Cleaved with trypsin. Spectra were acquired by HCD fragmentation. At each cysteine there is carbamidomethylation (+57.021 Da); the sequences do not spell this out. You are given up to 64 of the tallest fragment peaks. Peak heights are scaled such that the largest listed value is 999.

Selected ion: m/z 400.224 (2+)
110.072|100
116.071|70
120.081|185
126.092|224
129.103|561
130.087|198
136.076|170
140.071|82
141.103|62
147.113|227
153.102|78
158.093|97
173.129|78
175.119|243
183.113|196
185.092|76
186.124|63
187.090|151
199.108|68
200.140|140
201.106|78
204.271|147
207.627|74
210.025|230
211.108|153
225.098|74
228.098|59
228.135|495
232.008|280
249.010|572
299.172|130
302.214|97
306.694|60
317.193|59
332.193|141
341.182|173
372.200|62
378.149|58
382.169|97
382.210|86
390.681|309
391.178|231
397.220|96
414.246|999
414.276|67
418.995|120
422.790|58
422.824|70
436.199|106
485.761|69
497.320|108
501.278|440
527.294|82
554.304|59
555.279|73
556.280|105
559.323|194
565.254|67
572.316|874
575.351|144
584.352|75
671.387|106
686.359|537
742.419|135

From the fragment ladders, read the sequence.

The precursor ion at m/z 400.224 carries charge 2+, so its neutral mass is 798.433 Da.

Here is the y series, read from the C-terminus and starting from water plus a proton (19.018):
y1 175.119: +156.101 = R
y3 317.193: +142.074 = perhaps A + A
y4 414.246: +97.053 = P
y5 501.278: +87.032 = S
y6 572.316: +71.038 = A
y7 686.359: +114.043 = N
Difference between MH+ and the last y ion: 113.08 = L/I

Reading the b ions from the N-terminus, with a proton (1.007) as the start:
b2 228.135: +227.128 = a gap that may be A + R, or L/I + N, or Q + V (this step gives no order)
b3 299.172: +71.037 = A

What the steps support is LNASP{142.074}R; they leave the rest open. I and L are not distinguished.

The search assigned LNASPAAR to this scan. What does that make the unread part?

The gap of 142.074 is AA, calculated 142.074.
Its calculated mass is 798.435 Da, and the precursor gives 798.433.

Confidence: near certain, 99%
What each peak is: y4 (414.246); y6 (572.316); y7 (686.359); b2 (228.135); y5 (501.278); y1 (175.119); b2-NH3 (211.108); a2 (200.140); b3 (299.172); y1-NH3 (158.093); y4-NH3 (397.220); y4 2+ (207.627); y3 (317.193)
Probably mixed in: QTPMASSPRPK [z=3] - y1 (147.113); y4 (497.320); y5 (584.352); y6 (671.387); y7 (742.419)